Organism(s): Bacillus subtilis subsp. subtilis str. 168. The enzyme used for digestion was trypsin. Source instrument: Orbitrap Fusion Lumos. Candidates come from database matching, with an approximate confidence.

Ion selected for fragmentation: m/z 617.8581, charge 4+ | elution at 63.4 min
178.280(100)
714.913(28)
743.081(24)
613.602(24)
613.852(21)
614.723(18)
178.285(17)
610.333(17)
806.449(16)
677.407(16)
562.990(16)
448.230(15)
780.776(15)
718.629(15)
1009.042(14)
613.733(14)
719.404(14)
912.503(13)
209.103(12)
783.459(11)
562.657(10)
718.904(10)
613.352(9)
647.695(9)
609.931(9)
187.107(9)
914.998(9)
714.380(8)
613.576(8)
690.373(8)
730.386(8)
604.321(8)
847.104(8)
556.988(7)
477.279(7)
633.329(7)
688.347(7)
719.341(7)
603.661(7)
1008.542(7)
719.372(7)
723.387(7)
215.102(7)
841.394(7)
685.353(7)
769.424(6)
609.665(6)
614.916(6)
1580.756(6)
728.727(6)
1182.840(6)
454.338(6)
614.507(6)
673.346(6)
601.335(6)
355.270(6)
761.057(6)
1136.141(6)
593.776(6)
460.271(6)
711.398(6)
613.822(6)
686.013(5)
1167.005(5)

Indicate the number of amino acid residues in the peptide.
Peptide length = 21 residues.

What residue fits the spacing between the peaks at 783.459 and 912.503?
Observed 129.044, residue mass 129.043, matched to glutamate (E).

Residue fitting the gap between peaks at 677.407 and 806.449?
The distance between the peaks is 129.042, which fits the residue mass of glutamate (E), 129.043.

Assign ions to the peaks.
677.41 (y(5)) | 806.45 (y(6)) | 460.27 (y(7)^2) | 714.91 (y(12)^2) | 562.66 (y(14)^3) | 743.08 (y(19)^3) | 780.78 (y(20)^3) | 355.27 (b(3)) | 454.34 (b(4)) | 783.46 (b(7)) | 912.50 (b(8)) | 718.90 (b(13)^2) | 601.34 (y(10)-NH3^2) | 613.35 (precursor-H2O^4) | 613.60 (precursor-NH3^4) | 562.99 (y(14)^3+i) | 613.85 (precursor-NH3^4+i) | 719.40 (b(13)^2+i)

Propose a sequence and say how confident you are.
KILVVDDEKPIADILEFNLRK (0.99)

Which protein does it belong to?
Transcriptional regulatory protein WalR (walR, P37478), residues 4 to 24.